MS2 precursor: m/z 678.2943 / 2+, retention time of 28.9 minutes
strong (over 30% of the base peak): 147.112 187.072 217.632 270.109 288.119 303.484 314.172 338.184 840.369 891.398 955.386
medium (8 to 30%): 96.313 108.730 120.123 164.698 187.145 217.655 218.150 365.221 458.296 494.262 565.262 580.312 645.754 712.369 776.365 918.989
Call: ADTLDGM(ox)AEAM(ox)AK (confident)
Modified residues: oxidation on M7 and oxidation on M11 | Formula: C53H90N14O23S2 | Share of listed intensity explained: 34% | Bond coverage: 7 of 12 | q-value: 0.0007 | Protein match: E3 ubiquitin-protein ligase listerin (Ltn1, Q9VW09) | Protein positions: 875-887 | Neutral mass: 1354.574 Da | Residues the ladder does not order: A1-D2, G6-A8, E9-M11
Assigned peaks: 147.112 is y1; 218.150 is y2; 565.262 is y5; 840.369 is y8; 955.386 is y9; 187.072 is b2; 288.119 is b3; 776.365 is y8-CH4SO; 270.109 is b3-H2O

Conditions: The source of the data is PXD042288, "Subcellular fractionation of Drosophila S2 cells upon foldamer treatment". organism=Drosophila melanogaster. The digesting enzyme was trypsin. The fragmentation method was HCD, and the measurements were made on Q Exactive HF.